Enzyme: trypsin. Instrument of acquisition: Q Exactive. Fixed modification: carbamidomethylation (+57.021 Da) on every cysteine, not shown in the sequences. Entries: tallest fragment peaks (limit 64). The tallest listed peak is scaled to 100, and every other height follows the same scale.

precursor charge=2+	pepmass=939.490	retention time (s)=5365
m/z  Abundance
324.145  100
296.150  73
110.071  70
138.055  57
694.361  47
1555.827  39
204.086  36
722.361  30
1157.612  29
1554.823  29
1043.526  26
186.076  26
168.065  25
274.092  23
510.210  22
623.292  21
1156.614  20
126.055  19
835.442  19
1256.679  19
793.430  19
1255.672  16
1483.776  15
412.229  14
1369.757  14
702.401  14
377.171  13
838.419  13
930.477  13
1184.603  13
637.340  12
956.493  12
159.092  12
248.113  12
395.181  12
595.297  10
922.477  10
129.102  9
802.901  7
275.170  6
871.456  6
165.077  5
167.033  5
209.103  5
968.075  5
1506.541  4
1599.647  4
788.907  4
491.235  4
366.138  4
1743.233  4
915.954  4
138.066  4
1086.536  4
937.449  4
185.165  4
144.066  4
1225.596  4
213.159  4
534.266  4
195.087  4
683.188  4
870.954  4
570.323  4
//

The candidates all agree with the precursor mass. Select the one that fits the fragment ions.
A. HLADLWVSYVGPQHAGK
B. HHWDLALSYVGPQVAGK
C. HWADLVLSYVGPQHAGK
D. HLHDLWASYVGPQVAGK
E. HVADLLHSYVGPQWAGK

Option C.

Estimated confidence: almost certain
Fragment assignments: 275.17 y3, 412.23 y4, 637.34 y6, 694.36 y7, 793.43 y8, 956.49 y9, 1043.53 y10, 1156.61 y11, 1255.67 y12, 1483.78 y14, 1554.82 y15, 870.95 y16^2, 324.15 b2, 395.18 b3, 510.21 b4, 623.29 b5, 722.36 b6, 835.44 b7, 922.48 b8, 1184.60 b10, 129.10 y1-H2O, 377.17 b3-H2O, 534.27 b9-H2O^2, 296.15 a2, 595.30 a5, 930.48 precursor-H2O^2, 185.17 internal LV-CO, 209.10 internal HA, 213.16 internal LV, 491.24 internal PQHAG, 110.07 immonium H, 159.09 immonium W, 871.46 y16^2 isotope, 1256.68 y12 isotope, 1555.83 y15 isotope